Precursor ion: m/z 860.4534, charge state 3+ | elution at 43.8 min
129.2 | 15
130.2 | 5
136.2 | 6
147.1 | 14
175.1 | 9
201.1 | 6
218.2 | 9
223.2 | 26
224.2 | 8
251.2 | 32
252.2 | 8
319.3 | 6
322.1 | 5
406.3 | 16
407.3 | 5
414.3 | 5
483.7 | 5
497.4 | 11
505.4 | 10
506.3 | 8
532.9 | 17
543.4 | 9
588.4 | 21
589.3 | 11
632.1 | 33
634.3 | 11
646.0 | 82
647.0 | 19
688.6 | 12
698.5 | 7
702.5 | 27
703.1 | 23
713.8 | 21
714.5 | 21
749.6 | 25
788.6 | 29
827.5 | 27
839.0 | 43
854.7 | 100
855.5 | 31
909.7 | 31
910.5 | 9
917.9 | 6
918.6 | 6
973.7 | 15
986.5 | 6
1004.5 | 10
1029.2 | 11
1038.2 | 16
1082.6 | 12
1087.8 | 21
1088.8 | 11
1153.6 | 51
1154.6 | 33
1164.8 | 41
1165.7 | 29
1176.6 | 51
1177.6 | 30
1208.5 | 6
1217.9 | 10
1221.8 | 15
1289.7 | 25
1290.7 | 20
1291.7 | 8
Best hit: RGSLELGNPSAAHLGDELKEVSTAK
Probability correct: 99%
PTMs: none
Formula: C109H183N33O39
Calculated mass: 2578.3351 Da
Precursor mass error: +1.3 ppm
Backbone bonds with an ion: 15 of 24
From protein: Supervillin (Svil, Q8K4L3)
Organism: Mus musculus
Neutral mass: 2578.338 Da
Annotation: {"147.1": "y1", "218.2": "y2", "319.3": "y3", "406.3": "y4", "505.4": "y5", "634.3": "y6", "1004.5": "y9", "1176.6": "y11", "1289.7": "y12", "713.8": "y13^2", "749.6": "y14^2", "414.3": "b4", "543.4": "b5", "827.5": "b8", "1082.6": "b11", "1153.6": "b12", "646.0": "b13^2", "702.5": "b14^2", "788.6": "b16^2", "909.7": "b18^2", "973.7": "b19^2", "1038.2": "b20^2", "1087.8": "b21^2", "201.1": "y2-NH3", "1029.2": "b20-H2O^2", "129.2": "a1 or y1-H2O", "854.7": "p-H2O^3", "407.3": "y4 iso1", "1154.6": "b12 iso1", "1177.6": "y11 iso1"}

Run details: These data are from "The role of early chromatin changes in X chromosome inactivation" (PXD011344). Sample from Mus musculus. Experimental condition: strain: TX1072 female embryonic stem cell line or derived clone; material: embryonic stem cell nuclear extract; extract: anti-FLAG immunoprecipitation, on-bead digest. Digestion protease: trypsin. Spectra were recorded on Orbitrap Fusion using HCD fragmentation. The fragment scans are low resolution (about ±0.5 m/z).